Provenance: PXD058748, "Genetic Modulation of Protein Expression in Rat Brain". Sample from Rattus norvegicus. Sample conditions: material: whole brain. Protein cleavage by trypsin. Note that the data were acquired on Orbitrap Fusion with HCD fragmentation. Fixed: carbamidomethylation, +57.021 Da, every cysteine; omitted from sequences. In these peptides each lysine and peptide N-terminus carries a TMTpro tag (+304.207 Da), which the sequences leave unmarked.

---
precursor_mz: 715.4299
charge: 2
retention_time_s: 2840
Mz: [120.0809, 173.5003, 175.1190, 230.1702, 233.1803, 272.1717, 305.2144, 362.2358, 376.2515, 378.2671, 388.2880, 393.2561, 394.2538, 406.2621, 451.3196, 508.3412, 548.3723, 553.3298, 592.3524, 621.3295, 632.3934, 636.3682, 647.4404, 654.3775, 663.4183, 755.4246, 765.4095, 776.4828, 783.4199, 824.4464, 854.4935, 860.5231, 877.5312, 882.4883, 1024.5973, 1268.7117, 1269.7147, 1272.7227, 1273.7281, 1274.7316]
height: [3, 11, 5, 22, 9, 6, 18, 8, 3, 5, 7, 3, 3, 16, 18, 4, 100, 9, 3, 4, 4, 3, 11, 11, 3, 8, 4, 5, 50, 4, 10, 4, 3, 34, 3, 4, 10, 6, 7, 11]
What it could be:
1. FTTEVPK [0.55]
2. TFTEVPK [0.40]
These differ by one swap of neighbours.
Fragment assignments (first sequence):
451.3196 → y1
548.3723 → y2
647.4404 → y3
776.4828 → y4
877.5312 → y5
553.3298 → b2
654.3775 → b3
783.4199 → b4
882.4883 → b5
636.3682 → b3-H2O
765.4095 → b4-H2O
755.4246 → a4
854.4935 → a5
120.0809 → F immonium
305.2144 → intact tag